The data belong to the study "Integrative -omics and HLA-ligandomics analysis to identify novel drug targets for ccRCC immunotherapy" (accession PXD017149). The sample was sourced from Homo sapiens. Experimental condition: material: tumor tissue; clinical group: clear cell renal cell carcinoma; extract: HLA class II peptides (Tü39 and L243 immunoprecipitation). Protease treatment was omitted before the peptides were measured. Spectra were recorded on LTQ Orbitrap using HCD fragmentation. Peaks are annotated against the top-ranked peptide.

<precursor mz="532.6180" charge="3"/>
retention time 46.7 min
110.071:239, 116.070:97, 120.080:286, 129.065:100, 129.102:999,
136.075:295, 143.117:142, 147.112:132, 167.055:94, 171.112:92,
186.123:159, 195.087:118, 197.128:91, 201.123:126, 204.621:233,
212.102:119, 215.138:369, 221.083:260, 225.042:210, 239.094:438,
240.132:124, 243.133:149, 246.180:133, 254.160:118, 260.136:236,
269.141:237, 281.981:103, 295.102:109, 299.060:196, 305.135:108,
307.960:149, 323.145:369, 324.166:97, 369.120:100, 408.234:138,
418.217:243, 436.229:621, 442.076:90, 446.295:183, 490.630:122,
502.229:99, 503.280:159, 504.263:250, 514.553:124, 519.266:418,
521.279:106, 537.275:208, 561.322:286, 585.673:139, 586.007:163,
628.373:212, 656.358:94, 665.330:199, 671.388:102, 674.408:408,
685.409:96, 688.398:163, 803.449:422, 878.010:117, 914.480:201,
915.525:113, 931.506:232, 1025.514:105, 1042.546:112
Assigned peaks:
147.112,y1
246.180,y2
446.295,y4
561.322,y5
674.408,y6
803.449,y7
931.506,y8
195.087,b2
323.145,b3
436.229,b4
537.275,b5
269.141,b5++
665.330,b6
129.102,y1-H2O
215.138,y4-NH3++
914.480,y8-NH3
1042.546,y9-NH3
521.279,y9-H2O++
305.135,b3-H2O
418.217,b4-H2O
519.266,b5-H2O
260.136,b5-H2O++
324.166,b6-H2O++
408.234,a4
201.123,int. TV
243.133,int. EL
110.071,H immonium
Likeliest peptide: HGQITQQELDTVVK
Match confidence: high
Modified residues: none; Calculated monoisotopic mass: 1594.8315 Da; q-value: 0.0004; Stretches of unproven order: H1-G2, T11-V12